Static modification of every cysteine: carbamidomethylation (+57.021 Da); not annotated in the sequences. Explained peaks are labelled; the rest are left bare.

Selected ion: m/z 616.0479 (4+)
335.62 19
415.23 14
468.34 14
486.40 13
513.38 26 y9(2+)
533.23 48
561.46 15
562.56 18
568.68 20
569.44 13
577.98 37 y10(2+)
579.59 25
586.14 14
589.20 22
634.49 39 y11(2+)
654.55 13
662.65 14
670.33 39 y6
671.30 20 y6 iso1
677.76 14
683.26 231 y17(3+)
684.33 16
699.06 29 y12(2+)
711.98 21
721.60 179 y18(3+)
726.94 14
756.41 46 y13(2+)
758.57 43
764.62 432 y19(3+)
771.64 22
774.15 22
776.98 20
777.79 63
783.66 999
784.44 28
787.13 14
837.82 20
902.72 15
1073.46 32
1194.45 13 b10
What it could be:
1. LGEDSRYEDEIEELLHSELGK	firm, 99%
Chemical formula: C105H165N27O41; Calculated mass: 2460.1656 Da; Precursor error: -1.3 ppm; Share of listed intensity explained: 40%; Bonds covered: 9 of 20; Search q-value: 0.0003; From protein: Lon protease (lon, Q600B5); Location: 307-327; Taxon: Mesomycoplasma hyopneumoniae; Order taken from the database: L1-G2, S5-E8, E13-L15, H16-K21

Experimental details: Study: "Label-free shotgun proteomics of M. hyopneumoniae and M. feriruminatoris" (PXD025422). The study's record names Mesomycoplasma hyopneumoniae 232 and Mycoplasma feriruminatoris. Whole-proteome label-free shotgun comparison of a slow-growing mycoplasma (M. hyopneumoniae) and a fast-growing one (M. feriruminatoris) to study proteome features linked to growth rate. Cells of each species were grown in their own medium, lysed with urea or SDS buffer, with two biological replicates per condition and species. Recorded for this sample: strain: 232; material: cells; medium: Hayflick medium without glucose with 0.5% sodium pyruvate; time: 48 h growth. Proteolytic enzyme: trypsin. Instrument = LTQ Orbitrap Velos; fragmentation = CID. Expect fragment mass errors of up to 0.5 m/z.